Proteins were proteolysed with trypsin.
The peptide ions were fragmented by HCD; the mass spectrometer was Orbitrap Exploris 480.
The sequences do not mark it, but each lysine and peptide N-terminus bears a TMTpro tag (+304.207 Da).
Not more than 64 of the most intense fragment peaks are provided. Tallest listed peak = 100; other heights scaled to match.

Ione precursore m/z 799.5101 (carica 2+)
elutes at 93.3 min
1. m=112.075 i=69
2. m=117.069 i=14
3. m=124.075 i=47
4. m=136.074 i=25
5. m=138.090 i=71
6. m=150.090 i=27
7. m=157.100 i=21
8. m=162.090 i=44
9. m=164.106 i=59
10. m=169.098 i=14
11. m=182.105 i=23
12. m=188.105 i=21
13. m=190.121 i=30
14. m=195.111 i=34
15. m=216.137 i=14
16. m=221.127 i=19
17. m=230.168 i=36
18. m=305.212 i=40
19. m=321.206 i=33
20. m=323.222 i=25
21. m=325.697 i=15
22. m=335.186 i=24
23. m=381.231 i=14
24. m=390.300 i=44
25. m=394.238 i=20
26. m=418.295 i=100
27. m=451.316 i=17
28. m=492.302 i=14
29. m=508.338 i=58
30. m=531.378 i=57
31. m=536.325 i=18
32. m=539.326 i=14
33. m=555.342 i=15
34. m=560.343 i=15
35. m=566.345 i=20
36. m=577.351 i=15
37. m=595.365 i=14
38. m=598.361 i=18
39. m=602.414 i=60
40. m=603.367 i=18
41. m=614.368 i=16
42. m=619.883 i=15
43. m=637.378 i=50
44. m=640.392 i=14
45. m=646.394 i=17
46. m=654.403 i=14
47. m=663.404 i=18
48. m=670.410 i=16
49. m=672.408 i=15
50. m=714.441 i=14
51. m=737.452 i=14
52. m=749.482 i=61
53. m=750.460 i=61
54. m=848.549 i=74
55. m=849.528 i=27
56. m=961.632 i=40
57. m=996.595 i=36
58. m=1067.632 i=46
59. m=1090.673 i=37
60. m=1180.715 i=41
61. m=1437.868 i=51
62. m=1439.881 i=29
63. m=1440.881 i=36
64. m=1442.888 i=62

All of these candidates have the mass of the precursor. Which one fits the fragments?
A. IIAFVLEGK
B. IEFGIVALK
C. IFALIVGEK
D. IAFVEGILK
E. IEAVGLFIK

The answer is A. Matching the b and y ions to the spectrum gives 15 for A, 3 for B, 7 for C, 4 for D and 3 for E.

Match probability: 99%
Interpreted peaks: 451.316 (y1), 508.338 (y2), 637.378 (y3), 750.460 (y4), 849.528 (y5), 996.595 (y6), 1067.632 (y7), 1180.715 (y8), 418.295 (b1), 531.378 (b2), 602.414 (b3), 749.482 (b4), 848.549 (b5), 961.632 (b6), 1090.673 (b7), 390.300 (a1), 305.212 (intact tag)